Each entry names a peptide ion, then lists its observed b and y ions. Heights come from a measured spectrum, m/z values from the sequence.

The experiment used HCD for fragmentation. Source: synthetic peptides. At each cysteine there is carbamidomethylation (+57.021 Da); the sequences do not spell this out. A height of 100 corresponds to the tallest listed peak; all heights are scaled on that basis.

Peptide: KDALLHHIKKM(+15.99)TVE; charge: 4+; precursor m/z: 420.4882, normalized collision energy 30
148.060 = 100.0 "y1"
244.129 = 6.0 "b2"
247.129 = 4.0 "y2"
315.166 = 6.0 "b3"
334.520 = 2.0 "y8³⁺"
339.700 = 4.0 "b6²⁺"
352.882 = 2.0 "b9³⁺"
376.205 = 2.0 "y6²⁺"
380.206 = 4.0 "y9³⁺"
408.230 = 8.0 "b7²⁺"
428.250 = 19.0 "b4"
432.747 = 4.0 "y7²⁺"
444.592 = 2.0 "b11³⁺"
455.595 = 3.0 "y11³⁺"
464.772 = 4.0 "b8²⁺"
478.275 = 14.0 "b12³⁺"
479.275 = 6.0 "y12³⁺"
501.276 = 18.0 "y8²⁺"
511.297 = 19.0 "b13³⁺"
517.617 = 10.0 "y13³⁺"
528.819 = 14.0 "b9²⁺"
541.334 = 9.0 "b5"
569.805 = 13.0 "y9²⁺"
623.307 = 2.0 "y5"
626.348 = 7.0 "y10²⁺"
666.384 = 1.0 "b11²⁺"
678.393 = 10.0 "b6"
682.890 = 4.0 "y11²⁺"
716.908 = 1.0 "b12²⁺"
751.402 = 2.0 "y6"
864.486 = 1.0 "y7"

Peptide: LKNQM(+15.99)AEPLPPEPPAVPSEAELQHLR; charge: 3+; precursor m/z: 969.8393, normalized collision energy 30
175.119 = 3.0 "y1"
288.203 = 2.0 "y2"
425.262 = 3.0 "y3"
464.731 = 2.0 "b8²⁺"
553.320 = 2.0 "y4"
569.800 = 2.0 "b10²⁺"
590.309 = 24.0 "y10²⁺"
631.323 = 1.0 "b5"
639.844 = 4.0 "y11²⁺"
666.405 = 5.0 "y5"
702.360 = 4.0 "b6"
723.889 = 3.0 "y13²⁺"
772.415 = 100.0 "y14²⁺"
795.447 = 3.0 "y6"
815.419 = 3.0 "b15²⁺"
831.403 = 13.0 "b7"
864.953 = 2.0 "b16²⁺"
866.484 = 7.0 "y7"
928.456 = 4.0 "b8"
933.989 = 52.0 "y17²⁺"
995.527 = 3.0 "y8"
1041.540 = 43.0 "b9"
1082.559 = 5.0 "y9"
1138.593 = 2.0 "b10"
1179.612 = 80.0 "y10"
1278.680 = 5.0 "y11"
1349.717 = 2.0 "y12"
1364.688 = 23.0 "b12"
1446.770 = 12.0 "y13"
1543.823 = 11.0 "y14"

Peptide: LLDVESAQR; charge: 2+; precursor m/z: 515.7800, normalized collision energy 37
175.119 = 14.0 "y1"
227.175 = 19.0 "b2"
303.178 = 3.0 "y2"
342.202 = 19.0 "b3"
374.215 = 4.0 "y3"
461.247 = 31.0 "y4"
590.289 = 35.0 "y5"
689.358 = 35.0 "y6"
804.385 = 100.0 "y7"
917.469 = 16.0 "y8"

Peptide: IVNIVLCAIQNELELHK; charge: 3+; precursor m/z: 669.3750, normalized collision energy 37
147.113 = 5.0 "y1"
213.160 = 60.0 "b2"
284.172 = 29.0 "y2"
327.203 = 100.0 "b3"
397.256 = 18.0 "y3"
440.287 = 17.0 "b4"
526.298 = 14.0 "y4"
539.355 = 6.0 "b5"
562.309 = 1.0 "y9²⁺"
639.382 = 13.0 "y5"
652.439 = 2.0 "b6"
677.843 = 6.0 "y11²⁺"
734.385 = 2.0 "y12²⁺"
768.425 = 8.0 "y6"
882.468 = 22.0 "y7"
1010.527 = 19.0 "y8"
1123.611 = 17.0 "y9"
1194.648 = 17.0 "y10"
1354.678 = 15.0 "y11"
1467.762 = 11.0 "y12"
1566.831 = 4.0 "y13"

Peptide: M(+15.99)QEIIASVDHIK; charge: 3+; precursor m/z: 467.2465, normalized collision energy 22
147.113 = 9.0 "y1"
199.132 = 3.0 "y3²⁺"
256.645 = 2.0 "y4²⁺"
260.197 = 7.0 "y2"
276.101 = 18.0 "b2"
306.179 = 13.0 "y5²⁺"
349.695 = 53.0 "y6²⁺"
385.214 = 60.0 "y7²⁺"
397.256 = 8.0 "y3"
405.144 = 17.0 "b3"
441.756 = 18.0 "y8²⁺"
498.298 = 27.0 "y9²⁺"
512.283 = 39.0 "y4"
518.228 = 100.0 "b4"
562.819 = 24.0 "y10²⁺"
570.771 = 7.0 "b10²⁺"
611.351 = 25.0 "y5"
626.848 = 5.0 "y11²⁺"
627.313 = 6.0 "b11²⁺"
631.312 = 43.0 "b5"
698.383 = 64.0 "y6"
702.349 = 13.0 "b6"
769.420 = 50.0 "y7"
789.381 = 4.0 "b7"
882.504 = 3.0 "y8"

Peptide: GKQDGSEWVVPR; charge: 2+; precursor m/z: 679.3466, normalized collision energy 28
175.119 = 7.0 "y1"
186.124 = 72.0 "b2"
272.172 = 100.0 "y2"
314.182 = 33.0 "b3"
371.240 = 56.0 "y3"
429.209 = 34.0 "b4"
470.309 = 23.0 "y4"
486.231 = 6.0 "b5"
573.263 = 7.0 "b6"
586.788 = 25.0 "y10²⁺"
656.388 = 41.0 "y5"
702.305 = 13.0 "b7"
785.430 = 21.0 "y6"
872.462 = 19.0 "y7"
888.385 = 8.0 "b8"
929.484 = 73.0 "y8"
987.453 = 23.0 "b9"
1044.511 = 100.0 "y9"
1086.521 = 38.0 "b10"
1172.569 = 89.0 "y10"
1183.574 = 2.0 "b11"

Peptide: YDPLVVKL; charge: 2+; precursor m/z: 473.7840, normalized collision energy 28
132.102 = 16.0 "y1"
260.197 = 13.0 "y2"
279.098 = 11.0 "b2"
334.739 = 100.0 "y6²⁺"
359.265 = 9.0 "y3"
376.150 = 3.0 "b3"
458.334 = 15.0 "y4"
489.234 = 1.0 "b4"
571.418 = 13.0 "y5"
588.303 = 2.0 "b5"
668.471 = 63.0 "y6"

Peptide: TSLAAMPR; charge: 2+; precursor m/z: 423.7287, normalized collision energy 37
175.119 = 20.0 "y1"
189.087 = 22.0 "b2"
272.172 = 28.0 "y2"
302.171 = 2.0 "b3"
403.212 = 14.0 "y3"
474.249 = 56.0 "y4"
545.286 = 100.0 "y5"
658.370 = 36.0 "y6"
745.403 = 10.0 "y7"

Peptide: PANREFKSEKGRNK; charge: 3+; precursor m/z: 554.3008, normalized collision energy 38
147.113 = 5.0 "y1"
169.097 = 20.0 "b2"
237.643 = 2.0 "y4²⁺"
261.156 = 6.0 "y2"
283.140 = 4.0 "b3"
284.646 = 13.0 "b5²⁺"
301.690 = 15.0 "y5²⁺"
358.180 = 4.0 "b6²⁺"
366.212 = 7.0 "y6²⁺"
409.728 = 35.0 "y7²⁺"
422.227 = 50.0 "b7²⁺"
439.241 = 15.0 "b4"
465.743 = 32.0 "b8²⁺"
473.775 = 10.0 "y8²⁺"
474.278 = 94.0 "y4"
530.265 = 14.0 "b9²⁺"
547.309 = 10.0 "y9²⁺"
568.284 = 36.0 "b5"
594.312 = 14.0 "b10²⁺"
602.373 = 75.0 "y5"
611.831 = 4.0 "y10²⁺"
689.881 = 4.0 "y11²⁺"
700.873 = 8.0 "b12²⁺"
715.352 = 42.0 "b6"
731.416 = 39.0 "y6"
746.903 = 33.0 "y12²⁺"
757.895 = 8.0 "b13²⁺"
782.421 = 87.0 "y13²⁺"
818.448 = 100.0 "y7"
843.447 = 58.0 "b7"
930.479 = 4.0 "b8"
946.543 = 9.0 "y8"
1059.522 = 14.0 "b9"
1093.611 = 2.0 "y9"

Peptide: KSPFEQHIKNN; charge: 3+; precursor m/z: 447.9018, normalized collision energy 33
133.061 = 71.4 "y1"
157.097 = 28.6 "b3²⁺"
216.134 = 28.6 "b2"
247.104 = 50.0 "y2"
313.174 = 14.3 "y5²⁺"
359.182 = 3.6 "b6²⁺"
375.199 = 64.3 "y3"
377.204 = 10.7 "y6²⁺"
427.711 = 10.7 "b7²⁺"
441.725 = 7.1 "y7²⁺"
460.255 = 7.1 "b4"
484.253 = 14.3 "b8²⁺"
488.283 = 32.1 "y4"
515.259 = 25.0 "y8²⁺"
563.786 = 100.0 "y9²⁺"
589.298 = 10.7 "b5"
605.322 = 7.1 "b10²⁺"
607.302 = 42.9 "y10²⁺"
625.342 = 25.0 "y5"
717.357 = 7.1 "b6"
753.400 = 14.3 "y6"
854.416 = 3.6 "b7"
882.443 = 14.3 "y7"
967.500 = 3.6 "b8"
1029.511 = 10.7 "y8"

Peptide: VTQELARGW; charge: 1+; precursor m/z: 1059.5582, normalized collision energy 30
329.182 = 13.0 "b3"
418.220 = 12.0 "y3"
458.225 = 71.0 "b4"
489.257 = 13.0 "y4"
571.309 = 16.0 "b5"
602.341 = 69.0 "y5"
642.346 = 19.0 "b6"
798.447 = 100.0 "b7"
855.468 = 22.0 "b8"
859.442 = 13.0 "y7"

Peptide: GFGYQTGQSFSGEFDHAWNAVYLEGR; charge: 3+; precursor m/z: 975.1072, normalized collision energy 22
262.119 = 13.3 "b3"
425.182 = 13.3 "b4"
553.241 = 13.3 "b5"
654.288 = 13.3 "b6"
882.410 = 13.3 "y15²⁺"
925.926 = 20.0 "y16²⁺"
999.461 = 20.0 "y17²⁺"
1042.977 = 46.7 "y18²⁺"
1107.006 = 13.3 "y19²⁺"
1135.517 = 73.3 "y20²⁺"
1186.041 = 100.0 "y21²⁺"
1250.070 = 40.0 "y22²⁺"
1360.112 = 13.3 "y24²⁺"

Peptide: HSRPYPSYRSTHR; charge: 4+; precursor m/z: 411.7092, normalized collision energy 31
175.119 = 40.9 "y1"
191.103 = 9.1 "b3²⁺"
225.098 = 4.5 "b2"
312.178 = 2.3 "y2"
321.161 = 6.8 "b5²⁺"
335.174 = 4.5 "y8³⁺"
381.199 = 2.3 "b3"
382.193 = 4.5 "b9³⁺"
413.204 = 9.1 "b7²⁺"
453.731 = 9.1 "y7²⁺"
473.913 = 4.5 "y11³⁺"
490.573 = 9.1 "b12³⁺"
494.735 = 2.3 "b8²⁺"
500.258 = 13.6 "y4"
502.257 = 59.1 "y8²⁺"
502.924 = 100.0 "y12³⁺"
583.789 = 4.5 "y9²⁺"
632.315 = 27.3 "y10²⁺"
641.315 = 4.5 "b5"
666.826 = 11.4 "b11²⁺"